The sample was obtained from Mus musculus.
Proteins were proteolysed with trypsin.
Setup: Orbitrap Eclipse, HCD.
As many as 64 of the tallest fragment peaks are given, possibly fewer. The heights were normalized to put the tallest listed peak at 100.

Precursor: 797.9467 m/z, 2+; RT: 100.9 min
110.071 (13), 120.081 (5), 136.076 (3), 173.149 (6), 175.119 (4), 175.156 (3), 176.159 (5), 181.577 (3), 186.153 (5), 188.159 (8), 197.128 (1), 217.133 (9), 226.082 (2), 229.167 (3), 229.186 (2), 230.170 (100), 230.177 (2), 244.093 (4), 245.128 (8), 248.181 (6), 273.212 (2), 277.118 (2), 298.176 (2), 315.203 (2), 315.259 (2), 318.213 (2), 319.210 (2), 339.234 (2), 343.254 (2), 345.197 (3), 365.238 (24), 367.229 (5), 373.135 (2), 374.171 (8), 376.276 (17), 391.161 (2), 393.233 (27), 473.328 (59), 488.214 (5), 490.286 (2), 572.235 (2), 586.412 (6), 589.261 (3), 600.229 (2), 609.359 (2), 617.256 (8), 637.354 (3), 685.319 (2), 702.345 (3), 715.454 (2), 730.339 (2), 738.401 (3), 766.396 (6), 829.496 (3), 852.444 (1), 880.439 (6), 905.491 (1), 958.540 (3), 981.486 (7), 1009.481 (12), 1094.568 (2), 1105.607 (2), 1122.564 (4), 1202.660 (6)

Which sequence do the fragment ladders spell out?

The precursor m/z of 797.9467 at charge 2+ translates to a neutral mass of 1593.879 Da.

y series, C-terminal residue first, counted from water plus a proton (19.018):
y1 376.276: +357.258 = K(+229.16)
y2 473.328: +97.052 = P
y3 586.412: +113.084 = L/I
y4 715.454: +129.042 = E
y5 829.496: +114.042 = N
y6 958.540: +129.044 = E
y7 1105.607: +147.067 = F
y8 1202.660: +97.053 = P
Beyond the last y ion, up to the whole peptide (MH+): 392.23 = Y with the terminal +229.16

b series from the N-terminal end, starting value H+ (1.007):
b1 393.233: +392.226 = Y with the terminal +229.16
b2 490.286: +97.053 = P
b3 637.354: +147.068 = F
b4 766.396: +129.042 = E
b5 880.439: +114.043 = N
b6 1009.481: +129.042 = E
b7 1122.564: +113.083 = L/I
Last b -> MH+ - H2O (whole peptide): 454.31 = a gap that may be K(+229.16) + P (this step gives no order)

The peptide [TMT6plex]-YPFENELPK[TMT6plex] is the match, with a theoretical mass of 1593.881 Da. Telling L from I takes more than these masses.

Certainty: high
Fragment assignments:
376.28  y1
473.33  y2
586.41  y3
715.45  y4
829.50  y5
958.54  y6
1105.61  y7
1202.66  y8
393.23  b1
490.29  b2
637.35  b3
766.40  b4
880.44  b5
1009.48  b6
1122.56  b7
365.24  a1
609.36  a3
738.40  a4
852.44  a5
981.49  a6
1094.57  a7
217.13  internal PF-CO
226.08  internal EN-H2O
244.09  internal EN
245.13  internal PF
277.12  internal FE
373.14  internal ENE
374.17  internal PFE
391.16  internal FEN
488.21  internal PFEN
617.26  internal PFENE
730.34  internal PFENEL
120.08  imm F
136.08  imm Y
230.17  tag ion